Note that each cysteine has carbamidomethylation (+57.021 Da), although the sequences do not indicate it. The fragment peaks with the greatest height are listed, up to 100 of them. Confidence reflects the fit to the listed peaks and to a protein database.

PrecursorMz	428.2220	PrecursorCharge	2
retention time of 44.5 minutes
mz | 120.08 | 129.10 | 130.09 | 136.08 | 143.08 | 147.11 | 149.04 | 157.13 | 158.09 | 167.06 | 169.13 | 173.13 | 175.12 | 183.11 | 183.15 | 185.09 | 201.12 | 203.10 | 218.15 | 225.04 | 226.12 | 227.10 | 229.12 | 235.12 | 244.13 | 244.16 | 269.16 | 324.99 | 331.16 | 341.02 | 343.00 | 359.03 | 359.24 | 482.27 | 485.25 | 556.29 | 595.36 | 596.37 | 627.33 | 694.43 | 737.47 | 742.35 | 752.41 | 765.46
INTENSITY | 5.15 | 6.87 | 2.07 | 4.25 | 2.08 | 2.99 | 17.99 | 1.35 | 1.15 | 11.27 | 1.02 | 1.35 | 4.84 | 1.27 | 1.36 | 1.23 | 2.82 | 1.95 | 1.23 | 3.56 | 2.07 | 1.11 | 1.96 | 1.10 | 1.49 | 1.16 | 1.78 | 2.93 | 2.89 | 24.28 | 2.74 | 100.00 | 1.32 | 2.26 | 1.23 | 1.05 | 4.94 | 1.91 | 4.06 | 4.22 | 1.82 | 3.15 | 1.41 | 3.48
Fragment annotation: 175.12 -> y1+ +R | 485.25 -> y3+ +FY | 556.29 -> y4+ +A | 627.33 -> y5+ +A | 742.35 -> y6+ +D | 229.12 -> b2+ +LD | 158.09 -> y1-NH3+ | 201.12 -> a2+ | 120.08 -> Imm-F | 136.08 -> Imm-Y
Potential peptides: {"LDAAFYR": 0.90}
Modified residues: none; Calculated monoisotopic mass: 854.4287 Da; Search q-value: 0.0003; Protein match: Aspartokinase (HOM3, A0ABP0AYP9); Location: 202-208; Precursor neutral mass: 854.429 Da; Residues the ladder does not order: F5-Y6

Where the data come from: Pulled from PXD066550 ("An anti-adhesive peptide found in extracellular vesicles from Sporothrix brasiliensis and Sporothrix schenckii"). The material is from Sporothrix sp. The protein sample was treated with trypsin for digestion. How were the spectra acquired? On Orbitrap Exploris 480, using HCD.